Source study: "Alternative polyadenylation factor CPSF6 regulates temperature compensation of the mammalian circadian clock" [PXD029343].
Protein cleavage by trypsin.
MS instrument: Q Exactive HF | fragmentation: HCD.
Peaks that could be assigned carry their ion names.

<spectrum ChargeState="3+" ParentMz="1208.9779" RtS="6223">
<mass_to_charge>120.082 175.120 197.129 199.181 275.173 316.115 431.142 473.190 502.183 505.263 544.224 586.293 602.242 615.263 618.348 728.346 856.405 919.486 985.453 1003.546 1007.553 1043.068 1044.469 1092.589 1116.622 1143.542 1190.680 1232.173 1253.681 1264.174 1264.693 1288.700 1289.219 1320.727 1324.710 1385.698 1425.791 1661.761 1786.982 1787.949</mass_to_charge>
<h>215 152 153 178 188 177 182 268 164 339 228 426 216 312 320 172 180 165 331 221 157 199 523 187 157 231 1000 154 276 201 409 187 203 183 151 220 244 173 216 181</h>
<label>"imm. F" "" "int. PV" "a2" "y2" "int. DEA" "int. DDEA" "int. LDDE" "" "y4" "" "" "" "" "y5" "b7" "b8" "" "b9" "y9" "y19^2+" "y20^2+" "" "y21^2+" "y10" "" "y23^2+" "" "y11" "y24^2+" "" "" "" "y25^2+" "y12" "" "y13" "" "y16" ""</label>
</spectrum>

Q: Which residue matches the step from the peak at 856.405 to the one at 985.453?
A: Difference 129.048, in line with glutamate (E) (residue mass 129.043).

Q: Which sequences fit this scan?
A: ILDDEAAQELM[Oxidation]PVVAGAVFTLTAHLSQAVLTEQK 99%

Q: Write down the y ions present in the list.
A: y2, y4, y5, y9, y10, y11, y12, y13, y16, y19, y20, y21, y23, y24 and y25.

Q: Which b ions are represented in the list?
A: b7, b8 and b9.